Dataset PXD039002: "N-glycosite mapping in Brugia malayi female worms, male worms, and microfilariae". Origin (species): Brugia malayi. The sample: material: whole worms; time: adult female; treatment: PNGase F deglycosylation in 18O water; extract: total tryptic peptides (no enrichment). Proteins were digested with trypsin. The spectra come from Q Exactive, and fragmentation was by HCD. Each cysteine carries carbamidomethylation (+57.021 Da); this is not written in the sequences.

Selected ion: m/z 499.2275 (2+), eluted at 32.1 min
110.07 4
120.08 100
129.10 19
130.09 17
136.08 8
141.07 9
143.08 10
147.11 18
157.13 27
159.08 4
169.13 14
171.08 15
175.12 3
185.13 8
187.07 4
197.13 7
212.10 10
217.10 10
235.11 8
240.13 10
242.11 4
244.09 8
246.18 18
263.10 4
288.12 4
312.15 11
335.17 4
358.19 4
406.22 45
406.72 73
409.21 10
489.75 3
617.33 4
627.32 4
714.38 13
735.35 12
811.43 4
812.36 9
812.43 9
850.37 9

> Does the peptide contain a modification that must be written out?
No modifications to list.

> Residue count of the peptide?
Number of residues: 9.

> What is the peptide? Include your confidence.
FDDSTADVK
P(correct): 0.98
Lower-ranked matches: none

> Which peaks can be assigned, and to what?
Imm-F 120.08
y1-H2O 129.10
y1-NH3 130.09
y1 147.11
a2 235.11
y2 246.18
b2 263.10
TAD internal 288.12
y7 735.35
y8 850.37

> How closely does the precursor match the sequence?
m/z calculated: 499.2273. Resulting error: +0.4 ppm.

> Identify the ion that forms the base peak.
What appears at m/z 120.08 is Imm-F, namely the immonium ion of phenylalanine.

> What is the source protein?
Bm12868 (Bm12868, A0A0K0IW34), residues 73 to 81.